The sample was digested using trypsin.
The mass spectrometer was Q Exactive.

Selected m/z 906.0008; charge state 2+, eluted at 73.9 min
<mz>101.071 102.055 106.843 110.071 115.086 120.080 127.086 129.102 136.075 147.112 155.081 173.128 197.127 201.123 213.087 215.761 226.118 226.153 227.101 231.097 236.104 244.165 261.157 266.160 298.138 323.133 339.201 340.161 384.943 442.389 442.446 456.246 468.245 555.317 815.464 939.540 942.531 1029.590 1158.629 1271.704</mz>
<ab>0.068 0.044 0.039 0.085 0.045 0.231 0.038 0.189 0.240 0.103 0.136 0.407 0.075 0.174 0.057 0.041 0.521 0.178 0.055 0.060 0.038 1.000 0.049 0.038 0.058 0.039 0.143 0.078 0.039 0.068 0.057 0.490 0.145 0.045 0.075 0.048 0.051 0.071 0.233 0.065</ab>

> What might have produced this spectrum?
SLNPQIETLFLVPDPK (confidence 99%)

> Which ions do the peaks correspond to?
101.07 -> immonium Q; 102.06 -> immonium E; 120.08 -> immonium F; 129.10 -> y(1)-H2O+; 147.11 -> y(1)+; 173.13 -> a(2)+; 197.13 -> int. VP; 201.12 -> b(2)+; 213.09 -> int. PD; 226.12 -> int. PQ; 226.15 -> y(2)-H2O+; 231.10 -> int. ET; 244.17 -> y(2)+; 261.16 -> int. LF; 298.14 -> b(3)-NH3+; 339.20 -> int. PQI; 340.16 -> int. NPQ; 456.25 -> y(4)+; 468.25 -> int. PQIE; 555.32 -> y(5)+; 815.46 -> y(7)+; 1029.59 -> y(9)+; 1158.63 -> y(10)+; 1271.70 -> y(11)+

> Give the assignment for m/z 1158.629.
m/z 1158.629 is labelled y(10)+, which refers to the last 10 residues (ETLFLVPDPK), charge 1+.

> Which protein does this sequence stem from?
Phosphopantetheine adenylyltransferase (coaD, A0AA87TFB6, Treponema medium), residues 107 to 122.